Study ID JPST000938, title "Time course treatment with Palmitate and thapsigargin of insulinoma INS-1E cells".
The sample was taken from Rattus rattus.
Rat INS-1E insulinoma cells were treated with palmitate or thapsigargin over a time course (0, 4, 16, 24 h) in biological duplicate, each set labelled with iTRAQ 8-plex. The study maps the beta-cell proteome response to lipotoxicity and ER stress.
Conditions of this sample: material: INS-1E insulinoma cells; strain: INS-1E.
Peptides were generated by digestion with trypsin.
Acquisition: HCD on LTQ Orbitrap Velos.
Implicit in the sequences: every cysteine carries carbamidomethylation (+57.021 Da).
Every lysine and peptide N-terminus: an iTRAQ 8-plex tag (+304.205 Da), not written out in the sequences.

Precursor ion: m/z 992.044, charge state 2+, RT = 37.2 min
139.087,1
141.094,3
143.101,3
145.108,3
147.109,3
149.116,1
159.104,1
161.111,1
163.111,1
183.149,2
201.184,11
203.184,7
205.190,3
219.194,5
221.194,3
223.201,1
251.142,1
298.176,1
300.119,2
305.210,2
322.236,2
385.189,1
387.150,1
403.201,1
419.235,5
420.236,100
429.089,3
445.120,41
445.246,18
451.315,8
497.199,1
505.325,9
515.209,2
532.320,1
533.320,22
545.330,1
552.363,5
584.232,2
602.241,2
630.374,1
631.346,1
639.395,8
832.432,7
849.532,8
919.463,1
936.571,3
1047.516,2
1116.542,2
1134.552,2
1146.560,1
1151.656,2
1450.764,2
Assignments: int. IPS (298.176) | int. PSD (300.119) | whole tag (305.210) | int. PSDS (387.150) | b1 (420.236) | y1 (451.315) | a2 (505.325) | int. PSDSQ (515.209) | b2 (533.320) | y2 (552.363) | int. PSDSQS (602.241) | b3 (630.374) | y3 (639.395) | b5 (832.432) | y5 (849.532) | b6 (919.463) | y6 (936.571) | b7 (1047.516) | b8-H2O (1116.542) | b8 (1134.552) | y8 (1151.656) | y11 (1450.764)
Candidate sequences:
1) DIPSDSQSPISTK | 0.99
Mods: only the fixed ones
Chemical formula: C71[13C]14H143N21[15N]2O30
Calculated mass: 1982.0782 Da
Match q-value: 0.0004
From protein: Myb-binding protein 1A (Mybbp1a, O35821)
Residues: 1159-1171